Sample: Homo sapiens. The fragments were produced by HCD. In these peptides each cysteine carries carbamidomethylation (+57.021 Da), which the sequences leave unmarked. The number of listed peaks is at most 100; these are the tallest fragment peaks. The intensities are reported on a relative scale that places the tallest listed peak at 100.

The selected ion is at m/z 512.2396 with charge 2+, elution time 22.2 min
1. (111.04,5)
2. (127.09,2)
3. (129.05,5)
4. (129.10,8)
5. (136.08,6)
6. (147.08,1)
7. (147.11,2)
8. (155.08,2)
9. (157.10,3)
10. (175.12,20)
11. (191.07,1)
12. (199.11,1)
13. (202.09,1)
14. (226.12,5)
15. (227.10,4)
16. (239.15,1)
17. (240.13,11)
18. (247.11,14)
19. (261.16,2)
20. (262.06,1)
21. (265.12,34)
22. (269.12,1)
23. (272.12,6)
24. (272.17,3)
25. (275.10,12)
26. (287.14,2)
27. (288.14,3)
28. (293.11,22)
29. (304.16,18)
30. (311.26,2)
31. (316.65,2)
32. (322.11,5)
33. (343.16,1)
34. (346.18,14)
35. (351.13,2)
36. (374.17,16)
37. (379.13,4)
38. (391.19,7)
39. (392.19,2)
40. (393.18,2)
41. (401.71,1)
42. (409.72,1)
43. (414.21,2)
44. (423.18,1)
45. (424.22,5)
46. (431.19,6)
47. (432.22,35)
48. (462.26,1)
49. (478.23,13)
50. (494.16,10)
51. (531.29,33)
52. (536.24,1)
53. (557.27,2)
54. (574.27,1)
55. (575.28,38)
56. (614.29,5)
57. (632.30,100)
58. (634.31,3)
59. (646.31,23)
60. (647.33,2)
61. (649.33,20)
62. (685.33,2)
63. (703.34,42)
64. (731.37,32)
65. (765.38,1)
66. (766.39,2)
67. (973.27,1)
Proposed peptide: EYVGPSSER
P(correct): 99%
Alternatives: none
Modifications: none | Neutral mass: 1022.465 Da | Order taken from the database: E1-Y2
Peak annotations: int GP-CO at 127.09 | int VG-CO at 129.10 | immonium Y at 136.08 | int GP at 155.08 | int VG at 157.10 | y1 at 175.12 | a2 at 265.12 | int PSS at 272.12 | b2-H2O at 275.10 | y2-NH3 at 287.14 | y5^2 at 288.14 | b2 at 293.11 | y2 at 304.16 | y6^2 at 316.65 | b3-H2O at 374.17 | y3 at 391.19 | b4-H2O at 431.19 | y4 at 478.23 | y5-H2O at 557.27 | y5 at 575.28 | y6-H2O at 614.29 | y6 at 632.30 | y7 at 731.37